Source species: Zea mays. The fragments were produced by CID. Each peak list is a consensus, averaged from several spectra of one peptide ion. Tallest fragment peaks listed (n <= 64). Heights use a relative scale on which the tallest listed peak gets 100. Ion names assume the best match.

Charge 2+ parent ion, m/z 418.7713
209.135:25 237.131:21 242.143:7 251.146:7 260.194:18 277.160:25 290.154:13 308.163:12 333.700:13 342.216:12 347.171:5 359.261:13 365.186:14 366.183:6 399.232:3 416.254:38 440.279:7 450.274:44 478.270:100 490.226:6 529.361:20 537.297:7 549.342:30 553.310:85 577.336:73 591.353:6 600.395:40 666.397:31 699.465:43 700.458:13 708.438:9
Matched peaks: y2 +LK at 260.194 | y3 +V at 359.261 | y5 +GL at 529.361 | y6 +A at 600.395 | y7 +V at 699.465 | b2 +HV at 237.131 | b3 +A at 308.163 | b4 +G at 365.186 | b5 +L at 478.270 | b6 +V at 577.336 | b3-H2O at 290.154 | b4-H2O at 347.171 | a2 at 209.135 | a5 at 450.274 | a6 at 549.342 | int AGL at 242.143 | b4 isotope at 366.183 | y7 isotope at 700.458
Rank 1: HVAGLVLK (confidence 99%)
PTMs: none | Elemental formula: C39H69N11O9 | Calculated mass: 835.5280 Da | Explained intensity: 67% | Order not shown by the fragments: L7-K8